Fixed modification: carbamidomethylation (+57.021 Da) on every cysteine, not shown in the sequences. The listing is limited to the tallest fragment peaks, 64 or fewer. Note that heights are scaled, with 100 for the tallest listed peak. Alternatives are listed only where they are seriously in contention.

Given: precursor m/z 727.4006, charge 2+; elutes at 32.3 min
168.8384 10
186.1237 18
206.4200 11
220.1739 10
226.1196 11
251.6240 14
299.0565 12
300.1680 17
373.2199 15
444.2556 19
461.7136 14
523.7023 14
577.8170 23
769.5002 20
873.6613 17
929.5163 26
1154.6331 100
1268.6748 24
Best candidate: GKNPQCLVLAPTR
Confidence: secure
Modifications: only the fixed ones | Molecular formula: C62H108N20O18S | Theoretical neutral mass: 1452.7871 Da | Explained intensity: 73% | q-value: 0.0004 | Measured neutral mass: 1452.787 Da
Peak assignments: y10 = 1154.6331, y8 = 929.5163, y11 = 1268.6748, y10²⁺ = 577.8170, y7 = 769.5002, y4 = 444.2556, b2 = 186.1237, b3 = 300.1680, y3 = 373.2199, int(PQ) = 226.1196

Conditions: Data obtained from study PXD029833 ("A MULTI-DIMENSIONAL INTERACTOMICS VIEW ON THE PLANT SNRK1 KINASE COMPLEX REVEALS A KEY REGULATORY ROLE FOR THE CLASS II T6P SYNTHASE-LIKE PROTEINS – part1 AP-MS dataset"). organism=Arabidopsis thaliana. Enzyme used for proteolysis: trypsin.